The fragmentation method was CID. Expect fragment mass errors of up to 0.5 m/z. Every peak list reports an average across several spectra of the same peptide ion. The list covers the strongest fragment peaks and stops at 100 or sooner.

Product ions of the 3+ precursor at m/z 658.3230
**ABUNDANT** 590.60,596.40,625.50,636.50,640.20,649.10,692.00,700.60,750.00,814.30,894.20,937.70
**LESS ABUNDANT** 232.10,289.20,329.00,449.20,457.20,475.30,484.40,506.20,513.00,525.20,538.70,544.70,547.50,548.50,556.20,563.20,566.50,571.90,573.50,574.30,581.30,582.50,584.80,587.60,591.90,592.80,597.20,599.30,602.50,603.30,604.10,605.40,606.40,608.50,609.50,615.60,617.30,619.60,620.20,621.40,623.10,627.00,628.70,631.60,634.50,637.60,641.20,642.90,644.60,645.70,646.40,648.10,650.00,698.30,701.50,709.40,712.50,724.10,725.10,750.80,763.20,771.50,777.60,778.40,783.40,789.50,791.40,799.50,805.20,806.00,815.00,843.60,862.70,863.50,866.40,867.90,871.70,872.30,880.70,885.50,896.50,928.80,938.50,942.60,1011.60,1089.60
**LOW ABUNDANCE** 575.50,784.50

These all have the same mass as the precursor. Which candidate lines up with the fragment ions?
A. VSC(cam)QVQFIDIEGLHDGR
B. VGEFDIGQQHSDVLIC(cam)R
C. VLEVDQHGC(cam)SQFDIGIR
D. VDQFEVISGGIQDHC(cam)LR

Answer: A
For the b and y ions, the match counts are 18 for A, 7 for B, 12 for C and 8 for D.

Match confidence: near certain
Interpreted peaks: y15^2 894.20, y13^2 750.00, y14^2 or b14^2 814.30, y16^3 625.50, y12^2 700.60, y11^2 636.50, y16^2 937.70, y7 783.40, y10^2 563.20, y9^2 506.20, y9 1011.60, y4 484.40, y2 232.10, y8 896.50, b4 475.30, b4-H2O 457.20, y7 13C 784.50